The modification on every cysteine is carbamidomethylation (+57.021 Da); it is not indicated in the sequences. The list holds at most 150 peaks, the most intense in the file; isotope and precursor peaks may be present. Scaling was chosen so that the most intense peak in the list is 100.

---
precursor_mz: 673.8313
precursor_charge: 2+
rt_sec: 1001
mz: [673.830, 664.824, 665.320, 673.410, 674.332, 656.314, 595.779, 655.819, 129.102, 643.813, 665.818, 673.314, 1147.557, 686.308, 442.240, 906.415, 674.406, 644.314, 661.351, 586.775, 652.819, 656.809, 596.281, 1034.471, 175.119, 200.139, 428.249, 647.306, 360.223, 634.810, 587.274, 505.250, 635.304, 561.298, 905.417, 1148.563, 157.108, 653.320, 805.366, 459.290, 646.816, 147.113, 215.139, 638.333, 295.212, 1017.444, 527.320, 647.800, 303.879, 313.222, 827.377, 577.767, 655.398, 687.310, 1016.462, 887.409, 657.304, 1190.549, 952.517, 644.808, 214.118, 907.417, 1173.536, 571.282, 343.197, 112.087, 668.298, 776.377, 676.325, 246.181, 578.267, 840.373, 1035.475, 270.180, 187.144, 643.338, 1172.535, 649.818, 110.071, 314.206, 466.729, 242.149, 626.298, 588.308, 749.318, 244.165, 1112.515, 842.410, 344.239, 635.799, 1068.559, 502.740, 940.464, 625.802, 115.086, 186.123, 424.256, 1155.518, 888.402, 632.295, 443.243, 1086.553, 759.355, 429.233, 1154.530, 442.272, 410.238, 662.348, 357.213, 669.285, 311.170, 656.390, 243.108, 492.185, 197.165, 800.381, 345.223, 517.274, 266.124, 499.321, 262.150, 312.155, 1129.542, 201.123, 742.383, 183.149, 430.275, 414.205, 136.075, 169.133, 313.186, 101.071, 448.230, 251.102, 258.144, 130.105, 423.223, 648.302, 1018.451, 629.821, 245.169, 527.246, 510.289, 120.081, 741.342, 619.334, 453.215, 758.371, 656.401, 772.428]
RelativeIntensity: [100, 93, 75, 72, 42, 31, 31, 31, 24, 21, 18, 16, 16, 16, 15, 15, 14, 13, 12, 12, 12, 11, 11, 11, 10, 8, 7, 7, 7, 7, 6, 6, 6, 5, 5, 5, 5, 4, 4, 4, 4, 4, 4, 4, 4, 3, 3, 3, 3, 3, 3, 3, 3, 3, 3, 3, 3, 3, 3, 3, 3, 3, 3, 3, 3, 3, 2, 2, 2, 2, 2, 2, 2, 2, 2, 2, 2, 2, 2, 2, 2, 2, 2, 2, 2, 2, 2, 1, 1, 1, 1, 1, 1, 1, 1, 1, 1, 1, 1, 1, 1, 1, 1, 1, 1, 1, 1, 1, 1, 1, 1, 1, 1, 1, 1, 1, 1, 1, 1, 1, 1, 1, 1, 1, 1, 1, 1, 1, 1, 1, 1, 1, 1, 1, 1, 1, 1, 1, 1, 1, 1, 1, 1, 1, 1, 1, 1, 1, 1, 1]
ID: RGLDEDRGSWR (prob. 0.99)
PTMs: none; Molecular formula: C55H87N21O19; Theoretical neutral mass: 1345.6487 Da; Matched intensity: 51%; Bond coverage: 7 of 10; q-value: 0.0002; Source protein: Eukaryotic translation initiation factor 3 subunit A (EIF3A, Q14152); Location: 1020-1030; Taxon: Homo sapiens; Observed mass: 1345.648 Da; Residues whose order the peaks leave open: G2-D4, S9-W10
Interpreted peaks: 112.087 is R-NH3 immonium, 157.108 is y1-H2O, 175.119 is y1, 442.240 is b4, 443.243 is b4 M+1, 448.230 is y3, 453.215 is y7++, 505.250 is y4, 571.282 is b5, 577.767 is b10-H2O++, 578.267 is b10-H2O++ M+1, 586.775 is b10++, 587.274 is b10++ M+1, 595.779 is y10++, 596.281 is y10++ M+1, 643.338 is y5-H2O, 661.351 is y5, 662.348 is y5 M+1, 664.824 is precursor-H2O++, 665.320 is precursor-H2O++ M+1, 665.818 is precursor-H2O++ M+2, 668.298 is b6-H2O, 669.285 is b6-NH3, 673.830 is precursor++, 674.332 is precursor++ M+1, 686.308 is b6, 687.310 is b6 M+1, 758.371 is y6-H2O, 759.355 is y6-NH3, 776.377 is y6, 842.410 is b7, 887.409 is y7-H2O, 888.402 is y7-NH3, 905.417 is y7, 1154.530 is b10-H2O, 1155.518 is b10-NH3, 1172.535 is b10, 1173.536 is y10-NH3, 1190.549 is y10

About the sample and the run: Species: Homo sapiens. Proteolytic enzyme: trypsin. Spectra from Q Exactive, fragmentation method HCD.